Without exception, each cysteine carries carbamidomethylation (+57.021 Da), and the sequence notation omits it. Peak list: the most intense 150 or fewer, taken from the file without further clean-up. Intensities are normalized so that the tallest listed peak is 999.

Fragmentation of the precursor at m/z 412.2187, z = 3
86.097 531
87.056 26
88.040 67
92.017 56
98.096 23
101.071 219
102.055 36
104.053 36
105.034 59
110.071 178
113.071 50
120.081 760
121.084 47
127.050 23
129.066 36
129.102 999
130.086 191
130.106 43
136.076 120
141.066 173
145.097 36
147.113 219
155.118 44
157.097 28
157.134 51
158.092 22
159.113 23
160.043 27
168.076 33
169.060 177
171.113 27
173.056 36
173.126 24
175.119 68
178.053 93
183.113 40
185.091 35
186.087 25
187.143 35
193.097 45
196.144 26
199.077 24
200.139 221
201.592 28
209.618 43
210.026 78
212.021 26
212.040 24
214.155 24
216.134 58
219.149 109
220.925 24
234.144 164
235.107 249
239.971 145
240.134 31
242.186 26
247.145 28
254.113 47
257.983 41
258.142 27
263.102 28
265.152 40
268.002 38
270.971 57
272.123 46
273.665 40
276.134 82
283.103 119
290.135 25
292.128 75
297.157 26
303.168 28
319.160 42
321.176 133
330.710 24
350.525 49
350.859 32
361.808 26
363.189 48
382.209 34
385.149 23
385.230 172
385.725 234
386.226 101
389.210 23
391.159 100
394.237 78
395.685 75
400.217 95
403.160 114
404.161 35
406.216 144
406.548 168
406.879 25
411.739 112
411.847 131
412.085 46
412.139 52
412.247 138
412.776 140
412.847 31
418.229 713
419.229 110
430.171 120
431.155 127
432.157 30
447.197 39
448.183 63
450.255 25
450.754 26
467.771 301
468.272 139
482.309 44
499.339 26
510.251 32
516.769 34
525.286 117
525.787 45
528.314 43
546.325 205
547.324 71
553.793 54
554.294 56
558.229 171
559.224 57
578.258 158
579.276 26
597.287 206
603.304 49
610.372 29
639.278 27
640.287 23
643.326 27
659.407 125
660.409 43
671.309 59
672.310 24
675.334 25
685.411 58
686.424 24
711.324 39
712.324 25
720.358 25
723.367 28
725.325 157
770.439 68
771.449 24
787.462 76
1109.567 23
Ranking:
* QGN[+0.9840]FQIKPSSK (99%)
Mods: deamidation on N3
Elemental formula: C54H87N15O18
Monoisotopic mass: 1233.6354 Da
Bond coverage: 10 of 10
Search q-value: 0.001
Peak labels: 86.097 immonium L/I; 101.071 a1; 120.081 immonium F; 121.084 immonium F isotope; 129.102 y1-H2O; 130.086 y1-NH3; 130.106 y1-H2O isotope; 147.113 y1; 157.097 internal PS-CO; 158.092 a2; 168.076 b2-H2O; 169.060 b2-NH3; 173.056 internal GN[+0.9840]; 185.091 internal PS; 186.087 b2; 209.618 y4^2; 216.134 y2-H2O; 234.144 y2; 235.107 internal N[+0.9840]F-CO; 242.186 internal IK; 254.113 internal PSS-H2O; 263.102 internal N[+0.9840]F; 265.152 y5-NH3^2; 272.123 internal PSS; 273.665 y5^2; 276.134 internal FQ; 283.103 b3-H2O; 303.168 y3-H2O; 321.176 y3; 350.525 y9^3; 350.859 y9^3 isotope; 385.230 y7-H2O^2; 385.725 y7-NH3^2; 386.226 y7-NH3^2 isotope; 391.159 internal N[+0.9840]FQ; 394.237 y7^2; 400.217 y4-H2O; 406.216 prec-H2O^3; 406.548 prec-NH3^3; 406.879 prec-NH3^3 isotope; 418.229 y4; 419.229 y4 isotope; 430.171 b4-H2O; 431.155 b4-NH3; 432.157 b4-NH3 isotope; 448.183 b4; 467.771 y8^2; 468.272 y8^2 isotope; 516.769 y9-NH3^2; 525.286 y9^2; 525.787 y9^2 isotope; 528.314 y5-H2O; 546.325 y5; 547.324 y5 isotope; 553.793 y10^2; 554.294 y10^2 isotope; 558.229 b5-H2O; 659.407 y6; 660.409 y6 isotope; 671.309 b6-H2O; 672.310 b6-H2O isotope; 770.439 y7-NH3; 771.449 y7-NH3 isotope; 787.462 y7

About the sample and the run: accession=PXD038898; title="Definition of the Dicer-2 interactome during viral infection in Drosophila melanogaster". This sample is of Drosophila melanogaster origin. Experimental condition: material: whole adult flies; extract: anti-GFP immunoprecipitate. Digestion was done with trypsin. Measurements were performed with Q Exactive as the instrument.